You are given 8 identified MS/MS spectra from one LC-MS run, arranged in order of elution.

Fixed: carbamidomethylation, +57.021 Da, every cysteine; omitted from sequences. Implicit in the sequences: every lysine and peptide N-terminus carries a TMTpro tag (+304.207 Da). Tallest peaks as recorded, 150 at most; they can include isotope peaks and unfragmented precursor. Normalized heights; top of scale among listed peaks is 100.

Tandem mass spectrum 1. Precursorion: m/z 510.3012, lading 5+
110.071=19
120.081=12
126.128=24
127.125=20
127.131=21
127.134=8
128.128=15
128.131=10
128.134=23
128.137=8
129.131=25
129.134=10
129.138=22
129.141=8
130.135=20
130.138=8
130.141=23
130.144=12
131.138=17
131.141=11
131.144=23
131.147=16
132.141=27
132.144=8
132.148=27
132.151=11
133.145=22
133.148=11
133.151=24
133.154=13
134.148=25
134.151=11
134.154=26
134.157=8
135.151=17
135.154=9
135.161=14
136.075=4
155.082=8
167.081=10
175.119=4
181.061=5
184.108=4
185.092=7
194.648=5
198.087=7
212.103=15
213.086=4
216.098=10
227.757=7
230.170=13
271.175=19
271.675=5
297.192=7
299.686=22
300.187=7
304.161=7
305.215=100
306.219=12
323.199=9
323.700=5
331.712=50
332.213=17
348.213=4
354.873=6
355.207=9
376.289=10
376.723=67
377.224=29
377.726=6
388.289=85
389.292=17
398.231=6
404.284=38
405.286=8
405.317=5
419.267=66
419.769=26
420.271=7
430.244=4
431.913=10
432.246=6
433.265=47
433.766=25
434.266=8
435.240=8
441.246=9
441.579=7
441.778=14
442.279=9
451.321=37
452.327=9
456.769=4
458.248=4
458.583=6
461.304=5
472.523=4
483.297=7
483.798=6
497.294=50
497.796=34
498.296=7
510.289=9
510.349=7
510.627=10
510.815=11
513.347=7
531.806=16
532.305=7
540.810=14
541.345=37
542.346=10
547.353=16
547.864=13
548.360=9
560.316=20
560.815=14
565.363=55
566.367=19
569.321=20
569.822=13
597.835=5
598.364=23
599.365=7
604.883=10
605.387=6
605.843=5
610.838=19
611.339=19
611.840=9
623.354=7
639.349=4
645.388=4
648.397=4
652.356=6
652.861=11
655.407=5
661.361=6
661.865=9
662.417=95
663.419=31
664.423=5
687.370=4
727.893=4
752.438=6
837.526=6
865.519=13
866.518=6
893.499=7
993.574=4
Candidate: VHGPGIQSGTTNKPNK - very strong, 99%
Molecular formula: C93[13C]21H190N26[15N]6O32; Monoisotopic mass: 2546.4751 Da; Precursor error: -2.1 ppm; Observed mass: 2546.470 Da; Residues whose order the peaks leave open: none
Ions assigned:
110.07  immonium H
126.13  reporter
127.13  reporter
127.13  reporter
127.13  reporter
128.13  reporter
128.13  reporter
128.13  reporter
128.14  reporter
129.13  reporter
129.13  reporter
129.14  reporter
129.14  reporter
130.14  reporter
130.14  reporter
130.14  reporter
130.14  reporter
131.14  reporter
131.14  reporter
131.14  reporter
131.15  reporter
132.14  reporter
132.14  reporter
132.15  reporter
132.15  reporter
133.15  reporter
133.15  reporter
133.15  reporter
133.15  reporter
134.15  reporter
134.15  reporter
134.15  reporter
134.16  reporter
135.15  reporter
135.15  reporter
135.16  reporter
155.08  internal GP
184.11  internal PN-CO
198.09  internal QS-H2O
212.10  internal PN
216.10  internal QS
271.18  b(2)++
271.68  b(2)++ M+1
299.69  b(3)++
300.19  b(3)++ M+1
305.22  cleaved tag
306.22  cleaved tag M+1
323.20  y(3)-NH3++
323.70  y(3)-NH3++ M+1
331.71  y(3)++
332.21  y(3)++ M+1
348.21  b(4)++
376.29  a(1)
376.72  b(5)++
377.22  b(5)++ M+1
377.73  b(5)++ M+2
404.28  b(1)
405.29  b(1) M+1
433.27  b(6)++
433.77  b(6)++ M+1
434.27  b(6)++ M+2
451.32  y(1)
452.33  y(1) M+1
497.29  b(7)++
497.80  b(7)++ M+1
498.30  b(7)++ M+2
513.35  a(2)
531.81  b(8)-H2O++
532.31  b(8)-H2O++ M+1
540.81  b(8)++
541.35  b(2)
542.35  b(2) M+1
547.35  y(2)-H2O
547.86  y(4)++
548.36  y(2)-H2O M+1
560.32  b(9)-H2O++
560.82  b(9)-H2O++ M+1
565.36  y(2)
566.37  y(2) M+1
569.32  b(9)++
569.82  b(9)++ M+1
598.36  b(3)
599.37  b(3) M+1
604.88  y(5)++
605.39  y(5)++ M+1
610.84  b(10)-H2O++
611.34  b(10)-H2O++ M+1
611.84  b(10)-H2O++ M+2
645.39  y(3)-NH3
648.40  internal TNK
655.41  y(6)++
661.36  b(11)-H2O++
661.87  b(11)-H2O++ M+1
662.42  y(3)
663.42  y(3) M+1
664.42  y(3) M+2
752.44  b(5)
837.53  a(6)
865.52  b(6)
866.52  b(6) M+1
993.57  b(7)

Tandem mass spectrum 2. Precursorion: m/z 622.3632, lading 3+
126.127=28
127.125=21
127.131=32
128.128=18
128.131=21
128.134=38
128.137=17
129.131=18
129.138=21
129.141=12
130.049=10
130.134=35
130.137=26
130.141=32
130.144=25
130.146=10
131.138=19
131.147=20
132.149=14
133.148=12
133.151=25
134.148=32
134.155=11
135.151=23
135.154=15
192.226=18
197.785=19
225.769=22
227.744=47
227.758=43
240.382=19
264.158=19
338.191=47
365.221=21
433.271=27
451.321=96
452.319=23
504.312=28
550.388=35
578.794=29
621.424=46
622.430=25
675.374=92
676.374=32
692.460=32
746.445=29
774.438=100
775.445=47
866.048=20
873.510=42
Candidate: QANGVVGNEAAVK - very strong, 99%
Molecular formula: C68[13C]14H139N19[15N]4O25; Monoisotopic mass: 1864.0664 Da; Precursor error: +0.8 ppm; Observed mass: 1864.068 Da; Residues whose order the peaks leave open: N3-G4, G7-E9
Ions assigned:
126.13  reporter
127.13  reporter
127.13  reporter
128.13  reporter
128.13  reporter
128.13  reporter
128.14  reporter
129.13  reporter
129.14  reporter
129.14  reporter
130.13  reporter
130.14  reporter
130.14  reporter
130.14  reporter
130.15  reporter
131.14  reporter
131.15  reporter
132.15  reporter
133.15  reporter
133.15  reporter
134.15  reporter
134.16  reporter
135.15  reporter
135.15  reporter
433.27  b(1)
451.32  y(1)
504.31  b(2)
550.39  y(2)
675.37  b(4)
676.37  b(4) M+1
692.46  y(4)
746.45  a(5)
774.44  b(5)
775.45  b(5) M+1
873.51  b(6)

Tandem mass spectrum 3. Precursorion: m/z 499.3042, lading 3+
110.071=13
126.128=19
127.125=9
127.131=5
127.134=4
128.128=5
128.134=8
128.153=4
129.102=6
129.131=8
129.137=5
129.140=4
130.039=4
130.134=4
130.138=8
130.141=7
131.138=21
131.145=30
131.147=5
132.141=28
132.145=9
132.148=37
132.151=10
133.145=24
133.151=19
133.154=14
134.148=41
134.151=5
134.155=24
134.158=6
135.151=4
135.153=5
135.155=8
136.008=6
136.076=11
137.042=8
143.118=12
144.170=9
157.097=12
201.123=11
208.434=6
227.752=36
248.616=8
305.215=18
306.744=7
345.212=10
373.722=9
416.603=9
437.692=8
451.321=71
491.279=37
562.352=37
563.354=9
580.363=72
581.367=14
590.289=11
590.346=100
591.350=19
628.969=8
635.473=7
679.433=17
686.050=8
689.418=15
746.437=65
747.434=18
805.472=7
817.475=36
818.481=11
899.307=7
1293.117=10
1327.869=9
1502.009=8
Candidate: EGVVGAVEK - very strong, 99%
Molecular formula: C54[13C]14H116N12[15N]4O20; Monoisotopic mass: 1494.8903 Da; Precursor error: +0.3 ppm; Observed mass: 1494.891 Da; Residues whose order the peaks leave open: E1-G2
Ions assigned:
126.13  reporter
127.13  reporter
127.13  reporter
127.13  reporter
128.13  reporter
128.13  reporter
129.10  internal GV-CO
129.13  reporter
129.14  reporter
129.14  reporter
130.13  reporter
130.14  reporter
130.14  reporter
131.14  reporter
131.15  reporter
131.15  reporter
132.14  reporter
132.15  reporter
132.15  reporter
132.15  reporter
133.15  reporter
133.15  reporter
133.15  reporter
134.15  reporter
134.15  reporter
134.16  reporter
134.16  reporter
135.15  reporter
135.15  reporter
135.16  reporter
157.10  internal GV
305.22  cleaved tag
451.32  y(1)
491.28  b(2)
562.35  a(3)
563.35  a(3) M+1
580.36  y(2)
581.37  y(2) M+1
590.35  b(3)
591.35  b(3) M+1
679.43  y(3)
689.42  b(4)
746.44  b(5)
747.43  b(5) M+1
817.48  b(6)
818.48  b(6) M+1

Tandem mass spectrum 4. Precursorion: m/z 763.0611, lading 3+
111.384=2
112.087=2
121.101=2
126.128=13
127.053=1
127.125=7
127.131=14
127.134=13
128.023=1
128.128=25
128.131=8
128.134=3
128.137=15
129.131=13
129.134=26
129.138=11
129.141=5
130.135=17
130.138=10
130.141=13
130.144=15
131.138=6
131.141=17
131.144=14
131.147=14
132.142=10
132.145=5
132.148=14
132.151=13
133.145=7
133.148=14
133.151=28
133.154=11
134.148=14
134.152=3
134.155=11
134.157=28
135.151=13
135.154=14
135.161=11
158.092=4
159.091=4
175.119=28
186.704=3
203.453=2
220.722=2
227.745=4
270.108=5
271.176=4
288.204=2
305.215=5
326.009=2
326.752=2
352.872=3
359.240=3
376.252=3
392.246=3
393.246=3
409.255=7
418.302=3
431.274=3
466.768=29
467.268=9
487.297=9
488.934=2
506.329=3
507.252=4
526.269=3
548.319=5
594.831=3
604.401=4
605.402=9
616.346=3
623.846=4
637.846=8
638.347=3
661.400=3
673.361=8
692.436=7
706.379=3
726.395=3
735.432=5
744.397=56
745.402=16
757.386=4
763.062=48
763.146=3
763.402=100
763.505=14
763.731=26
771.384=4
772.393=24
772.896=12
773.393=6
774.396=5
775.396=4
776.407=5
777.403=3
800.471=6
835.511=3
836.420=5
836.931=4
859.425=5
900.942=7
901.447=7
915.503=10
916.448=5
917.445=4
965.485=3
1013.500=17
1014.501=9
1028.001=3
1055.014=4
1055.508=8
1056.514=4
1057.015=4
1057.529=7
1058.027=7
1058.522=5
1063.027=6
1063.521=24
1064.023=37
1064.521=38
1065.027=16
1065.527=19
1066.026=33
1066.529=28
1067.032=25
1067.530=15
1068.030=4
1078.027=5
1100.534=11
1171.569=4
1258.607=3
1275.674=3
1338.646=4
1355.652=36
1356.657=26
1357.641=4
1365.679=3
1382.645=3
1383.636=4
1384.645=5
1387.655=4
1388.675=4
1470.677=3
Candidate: GWLRDPSASPGDAGEQAIR - very strong, 99%
Molecular formula: C92[13C]7H156N28[15N]2O32; Monoisotopic mass: 2286.1677 Da; Precursor error: -2.7 ppm; Observed mass: 2286.161 Da; Residues whose order the peaks leave open: G1-W2
Ions assigned:
112.09  immonium R-NH3
126.13  reporter
127.13  reporter
127.13  reporter
127.13  reporter
128.13  reporter
128.13  reporter
128.13  reporter
128.14  reporter
129.13  reporter
129.13  reporter
129.14  reporter
129.14  reporter
130.14  reporter
130.14  reporter
130.14  reporter
130.14  reporter
131.14  reporter
131.14  reporter
131.14  reporter
131.15  reporter
132.14  reporter
132.15  reporter
132.15  reporter
132.15  reporter
133.15  reporter
133.15  reporter
133.15  reporter
133.15  reporter
134.15  reporter
134.15  reporter
134.16  reporter
134.16  reporter
135.15  reporter
135.15  reporter
135.16  reporter
158.09  y(1)-NH3
159.09  immonium W
175.12  y(1)
270.11  internal PGD
271.18  y(2)-NH3
288.20  y(2)
305.22  cleaved tag
359.24  y(3)
409.26  b(4)++
466.77  b(5)++
467.27  b(5)++ M+1
487.30  y(4)
507.25  y(10)++
548.32  b(2)
616.35  y(5)
637.85  b(9)++
638.35  b(9)++ M+1
661.40  b(3)
673.36  y(6)
706.38  b(11)-NH3++
726.40  y(7)-H2O
744.40  y(7)
745.40  y(7) M+1
757.39  parent-NH3+++
763.06  parent+++
763.40  parent+++ M+1
763.73  parent+++ M+2
772.39  b(12)++
772.90  b(12)++ M+1
773.39  b(12)++ M+2
800.47  b(4)-NH3
836.42  b(14)++
859.43  y(8)
900.94  b(15)++
901.45  b(15)++ M+1
915.50  b(5)-NH3
916.45  y(9)
917.45  y(9) M+1
1013.50  y(10)
1014.50  y(10) M+1
1100.53  y(11)
1171.57  y(12)
1258.61  y(13)
1338.65  y(14)-NH3
1355.65  y(14)
1356.66  y(14) M+1
1470.68  y(15)

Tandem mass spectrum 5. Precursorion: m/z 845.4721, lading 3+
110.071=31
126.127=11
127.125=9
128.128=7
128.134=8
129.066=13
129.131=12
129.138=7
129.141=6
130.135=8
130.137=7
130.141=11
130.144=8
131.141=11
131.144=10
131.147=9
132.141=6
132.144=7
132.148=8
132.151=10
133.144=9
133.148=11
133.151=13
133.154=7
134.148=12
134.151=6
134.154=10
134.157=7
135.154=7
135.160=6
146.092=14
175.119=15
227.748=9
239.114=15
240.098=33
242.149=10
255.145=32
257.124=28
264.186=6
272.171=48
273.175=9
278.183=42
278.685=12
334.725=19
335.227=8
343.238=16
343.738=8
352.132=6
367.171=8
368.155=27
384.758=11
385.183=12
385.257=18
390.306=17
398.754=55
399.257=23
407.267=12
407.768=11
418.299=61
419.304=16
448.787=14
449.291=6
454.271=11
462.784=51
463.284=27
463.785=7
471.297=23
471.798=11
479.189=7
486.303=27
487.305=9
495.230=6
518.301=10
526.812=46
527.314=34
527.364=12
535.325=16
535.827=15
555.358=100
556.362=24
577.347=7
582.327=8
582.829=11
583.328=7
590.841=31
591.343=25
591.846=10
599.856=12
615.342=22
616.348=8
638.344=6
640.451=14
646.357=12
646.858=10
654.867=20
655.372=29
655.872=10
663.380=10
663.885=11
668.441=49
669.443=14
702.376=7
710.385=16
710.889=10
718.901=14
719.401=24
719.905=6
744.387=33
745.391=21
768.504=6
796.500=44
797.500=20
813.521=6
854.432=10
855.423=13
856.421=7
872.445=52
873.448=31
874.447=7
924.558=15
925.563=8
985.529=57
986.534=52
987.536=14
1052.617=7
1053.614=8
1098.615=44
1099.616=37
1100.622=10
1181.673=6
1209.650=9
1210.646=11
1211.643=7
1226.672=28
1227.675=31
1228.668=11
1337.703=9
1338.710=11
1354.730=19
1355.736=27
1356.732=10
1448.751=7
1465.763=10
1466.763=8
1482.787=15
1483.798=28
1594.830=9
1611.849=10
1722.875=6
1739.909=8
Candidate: IHLQQQQQQLLQEETLPR - very strong, 99%
Molecular formula: C104[13C]7H185N31[15N]2O34; Monoisotopic mass: 2533.3937 Da; Precursor error: +0.3 ppm; Observed mass: 2533.394 Da; Residues whose order the peaks leave open: none
Ions assigned:
110.07  immonium H
126.13  reporter
127.13  reporter
128.13  reporter
128.13  reporter
129.13  reporter
129.14  reporter
129.14  reporter
130.14  reporter
130.14  reporter
130.14  reporter
130.14  reporter
131.14  reporter
131.14  reporter
131.15  reporter
132.14  reporter
132.14  reporter
132.15  reporter
132.15  reporter
133.14  reporter
133.15  reporter
133.15  reporter
133.15  reporter
134.15  reporter
134.15  reporter
134.15  reporter
134.16  reporter
135.15  reporter
135.16  reporter
175.12  y(1)
242.15  internal LQ
255.15  y(2)-NH3
257.12  internal QQ
272.17  y(2)
273.18  y(2) M+1
278.18  b(2)++
278.69  b(2)++ M+1
334.73  b(3)++
335.23  b(3)++ M+1
385.18  internal QQQ
385.26  y(3)
390.31  a(1)
398.75  b(4)++
399.26  b(4)++ M+1
418.30  b(1)
419.30  b(1) M+1
454.27  b(5)-NH3++
462.78  b(5)++
463.28  b(5)++ M+1
463.79  b(5)++ M+2
486.30  y(4)
487.31  y(4) M+1
518.30  b(6)-NH3++
526.81  b(6)++
527.31  b(6)++ M+1
527.36  a(2)
555.36  b(2)
556.36  b(2) M+1
582.33  b(7)-NH3++
582.83  b(7)-NH3++ M+1
583.33  b(7)-NH3++ M+2
590.84  b(7)++
591.34  b(7)++ M+1
591.85  b(7)++ M+2
615.34  y(5)
616.35  y(5) M+1
640.45  a(3)
646.36  b(8)-NH3++
646.86  b(8)-NH3++ M+1
654.87  b(8)++
655.37  b(8)++ M+1
655.87  b(8)++ M+2
668.44  b(3)
669.44  b(3) M+1
710.39  b(9)-NH3++
710.89  b(9)-NH3++ M+1
718.90  b(9)++
719.40  b(9)++ M+1
719.91  b(9)++ M+2
744.39  y(6)
745.39  y(6) M+1
768.50  a(4)
796.50  b(4)
797.50  b(4) M+1
854.43  y(7)-H2O
855.42  y(7)-NH3
856.42  y(7)-NH3 M+1
872.45  y(7)
873.45  y(7) M+1
874.45  y(7) M+2
924.56  b(5)
925.56  b(5) M+1
985.53  y(8)
986.53  y(8) M+1
987.54  y(8) M+2
1052.62  b(6)
1053.61  b(6) M+1
1098.62  y(9)
1099.62  y(9) M+1
1100.62  y(9) M+2
1209.65  y(10)-NH3
1210.65  y(10)-NH3 M+1
1211.64  y(10)-NH3 M+2
1226.67  y(10)
1227.68  y(10) M+1
1228.67  y(10) M+2
1337.70  y(11)-NH3
1338.71  y(11)-NH3 M+1
1354.73  y(11)
1355.74  y(11) M+1
1356.73  y(11) M+2
1465.76  y(12)-NH3
1466.76  y(12)-NH3 M+1
1482.79  y(12)

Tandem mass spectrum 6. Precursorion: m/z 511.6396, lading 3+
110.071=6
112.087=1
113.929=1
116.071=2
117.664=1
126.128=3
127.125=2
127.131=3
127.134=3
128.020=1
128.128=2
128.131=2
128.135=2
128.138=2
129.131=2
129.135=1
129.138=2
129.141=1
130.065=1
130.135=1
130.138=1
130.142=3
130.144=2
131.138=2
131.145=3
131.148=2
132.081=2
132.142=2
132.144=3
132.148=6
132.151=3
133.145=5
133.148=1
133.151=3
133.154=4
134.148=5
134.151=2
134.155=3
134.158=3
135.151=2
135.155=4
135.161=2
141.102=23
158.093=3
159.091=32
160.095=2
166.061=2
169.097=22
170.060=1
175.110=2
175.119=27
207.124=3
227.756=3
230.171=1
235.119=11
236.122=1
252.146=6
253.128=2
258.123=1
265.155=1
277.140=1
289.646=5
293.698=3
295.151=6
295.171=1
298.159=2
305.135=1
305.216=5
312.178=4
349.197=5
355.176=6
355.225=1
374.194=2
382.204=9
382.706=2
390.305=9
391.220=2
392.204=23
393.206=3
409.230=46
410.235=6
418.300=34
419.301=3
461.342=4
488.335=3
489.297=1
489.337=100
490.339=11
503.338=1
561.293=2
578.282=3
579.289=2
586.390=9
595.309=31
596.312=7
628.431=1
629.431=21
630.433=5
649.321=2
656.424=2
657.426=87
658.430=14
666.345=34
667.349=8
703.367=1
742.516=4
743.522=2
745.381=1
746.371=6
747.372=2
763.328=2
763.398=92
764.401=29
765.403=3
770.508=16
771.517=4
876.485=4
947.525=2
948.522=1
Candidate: LAPALPAWPHR - very strong, 99%
Molecular formula: C67[13C]7H114N18[15N]2O15; Monoisotopic mass: 1531.8948 Da; Precursor error: +1.4 ppm; Observed mass: 1531.897 Da; Residues whose order the peaks leave open: none
Ions assigned:
110.07  immonium H
112.09  immonium R-NH3
126.13  reporter
127.13  reporter
127.13  reporter
127.13  reporter
128.13  reporter
128.13  reporter
128.14  reporter
128.14  reporter
129.13  reporter
129.14  reporter
129.14  reporter
129.14  reporter
130.14  reporter
130.14  reporter
130.14  reporter
130.14  reporter
131.14  reporter
131.15  reporter
131.15  reporter
132.14  reporter
132.14  reporter
132.15  reporter
132.15  reporter
133.15  reporter
133.15  reporter
133.15  reporter
133.15  reporter
134.15  reporter
134.15  reporter
134.16  reporter
134.16  reporter
135.15  reporter
135.16  reporter
135.16  reporter
141.10  internal AP-CO
158.09  y(1)-NH3
159.09  immonium W
160.10  immonium W M+1
169.10  internal AP
175.12  y(1)
207.12  internal PH-CO
235.12  internal PH
236.12  internal PH M+1
258.12  internal AW
289.65  y(4)-NH3++
295.15  y(2)-NH3
298.16  y(4)++
305.22  cleaved tag
312.18  y(2)
355.18  internal PAW
382.20  y(6)++
382.71  y(6)++ M+1
390.31  a(1)
391.22  y(3)-H2O
392.20  y(3)-NH3
393.21  y(3)-NH3 M+1
409.23  y(3)
410.24  y(3) M+1
418.30  b(1)
419.30  b(1) M+1
461.34  a(2)
489.34  b(2)
490.34  b(2) M+1
578.28  y(4)-NH3
579.29  y(4)-NH3 M+1
586.39  b(3)
595.31  y(4)
596.31  y(4) M+1
629.43  a(4)
630.43  a(4) M+1
649.32  y(5)-NH3
657.43  b(4)
658.43  b(4) M+1
666.35  y(5)
667.35  y(5) M+1
742.52  a(5)
743.52  a(5) M+1
746.37  y(6)-NH3
747.37  y(6)-NH3 M+1
763.40  y(6)
764.40  y(6) M+1
765.40  y(6) M+2
770.51  b(5)
771.52  b(5) M+1
876.49  y(7)
947.53  y(8)
948.52  y(8) M+1

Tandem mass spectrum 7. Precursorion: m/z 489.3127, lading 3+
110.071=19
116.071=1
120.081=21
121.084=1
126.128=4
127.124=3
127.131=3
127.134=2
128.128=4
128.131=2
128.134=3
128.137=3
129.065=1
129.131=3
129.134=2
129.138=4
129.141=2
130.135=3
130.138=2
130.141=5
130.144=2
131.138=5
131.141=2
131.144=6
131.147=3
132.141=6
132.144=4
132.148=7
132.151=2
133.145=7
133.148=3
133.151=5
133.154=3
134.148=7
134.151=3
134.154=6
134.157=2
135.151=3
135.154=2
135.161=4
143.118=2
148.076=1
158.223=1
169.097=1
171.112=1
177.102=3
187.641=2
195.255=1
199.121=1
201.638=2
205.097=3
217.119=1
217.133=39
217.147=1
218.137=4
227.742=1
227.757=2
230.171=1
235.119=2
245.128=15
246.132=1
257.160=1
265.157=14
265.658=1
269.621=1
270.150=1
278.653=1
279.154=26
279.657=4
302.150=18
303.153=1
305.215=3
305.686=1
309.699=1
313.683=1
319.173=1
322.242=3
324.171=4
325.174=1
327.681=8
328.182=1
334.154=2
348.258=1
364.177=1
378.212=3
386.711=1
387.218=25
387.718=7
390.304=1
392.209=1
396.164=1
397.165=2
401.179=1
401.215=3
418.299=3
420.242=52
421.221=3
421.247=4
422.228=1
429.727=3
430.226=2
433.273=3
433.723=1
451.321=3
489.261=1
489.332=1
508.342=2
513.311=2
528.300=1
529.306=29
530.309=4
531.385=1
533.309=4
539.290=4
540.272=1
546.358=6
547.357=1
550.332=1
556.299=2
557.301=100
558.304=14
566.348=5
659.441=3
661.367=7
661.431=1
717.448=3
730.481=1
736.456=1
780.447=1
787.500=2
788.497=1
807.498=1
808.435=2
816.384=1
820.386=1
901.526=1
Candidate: QLLAGLDK - strong, 90%
Molecular formula: C54[13C]14H118N12[15N]4O18; Monoisotopic mass: 1464.9161 Da; Precursor error: +0.1 ppm; Observed mass: 1464.916 Da; Residues whose order the peaks leave open: none
Ions assigned:
126.13  reporter
127.12  reporter
127.13  reporter
127.13  reporter
128.13  reporter
128.13  reporter
128.13  reporter
128.14  reporter
129.13  reporter
129.13  reporter
129.14  reporter
129.14  reporter
130.14  reporter
130.14  reporter
130.14  reporter
130.14  reporter
131.14  reporter
131.14  reporter
131.14  reporter
131.15  reporter
132.14  reporter
132.14  reporter
132.15  reporter
132.15  reporter
133.15  reporter
133.15  reporter
133.15  reporter
133.15  reporter
134.15  reporter
134.15  reporter
134.15  reporter
134.16  reporter
135.15  reporter
135.15  reporter
135.16  reporter
305.22  cleaved tag
433.27  b(1)
451.32  y(1)
546.36  b(2)
547.36  b(2) M+1
566.35  y(2)
659.44  b(3)
730.48  b(4)
736.46  y(4)
787.50  b(5)
788.50  b(5) M+1
807.50  y(5)

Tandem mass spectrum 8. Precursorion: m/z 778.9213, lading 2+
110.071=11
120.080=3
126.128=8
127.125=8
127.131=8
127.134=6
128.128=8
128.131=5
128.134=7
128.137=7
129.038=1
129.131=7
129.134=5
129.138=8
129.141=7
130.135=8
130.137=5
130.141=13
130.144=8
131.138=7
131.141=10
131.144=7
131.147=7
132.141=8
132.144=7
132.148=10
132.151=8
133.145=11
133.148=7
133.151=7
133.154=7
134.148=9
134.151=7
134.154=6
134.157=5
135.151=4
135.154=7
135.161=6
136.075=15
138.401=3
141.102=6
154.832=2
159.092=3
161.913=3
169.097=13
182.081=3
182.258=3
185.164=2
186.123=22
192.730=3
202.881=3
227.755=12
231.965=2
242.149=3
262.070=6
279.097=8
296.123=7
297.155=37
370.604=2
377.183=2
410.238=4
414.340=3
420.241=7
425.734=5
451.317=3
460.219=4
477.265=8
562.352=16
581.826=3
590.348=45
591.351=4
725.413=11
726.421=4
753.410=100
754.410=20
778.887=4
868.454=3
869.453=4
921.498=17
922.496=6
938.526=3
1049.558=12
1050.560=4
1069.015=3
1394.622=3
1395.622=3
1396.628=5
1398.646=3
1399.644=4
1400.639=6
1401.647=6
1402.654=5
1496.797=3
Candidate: DGIYPAQLVNY - very strong, 99%
Molecular formula: C66[13C]7H110N14[15N]2O21; Monoisotopic mass: 1555.8207 Da; Precursor error: +4.7 ppm; Observed mass: 1555.828 Da; Residues whose order the peaks leave open: P5-A6, L8-V9
Ions assigned:
126.13  reporter
127.13  reporter
127.13  reporter
127.13  reporter
128.13  reporter
128.13  reporter
128.13  reporter
128.14  reporter
129.13  reporter
129.13  reporter
129.14  reporter
129.14  reporter
130.14  reporter
130.14  reporter
130.14  reporter
130.14  reporter
131.14  reporter
131.14  reporter
131.14  reporter
131.15  reporter
132.14  reporter
132.14  reporter
132.15  reporter
132.15  reporter
133.15  reporter
133.15  reporter
133.15  reporter
133.15  reporter
134.15  reporter
134.15  reporter
134.15  reporter
134.16  reporter
135.15  reporter
135.15  reporter
135.16  reporter
136.08  immonium Y
141.10  internal PA-CO
169.10  internal PA
182.08  y(1)
242.15  internal QL
279.10  y(2)-NH3
296.12  y(2)
297.16  internal PAQ
377.18  y(3)-H2O
410.24  internal PAQL
420.24  b(1)
460.22  internal YPAQ
477.27  b(2)
562.35  a(3)
590.35  b(3)
591.35  b(3) M+1
725.41  a(4)
726.42  a(4) M+1
753.41  b(4)
754.41  b(4) M+1
921.50  b(6)
922.50  b(6) M+1
1049.56  b(7)
1050.56  b(7) M+1

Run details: The material is from Homo sapiens. Sample conditions: material: cells. Digestion of the proteins employed trypsin. Ion dissociation was performed by HCD.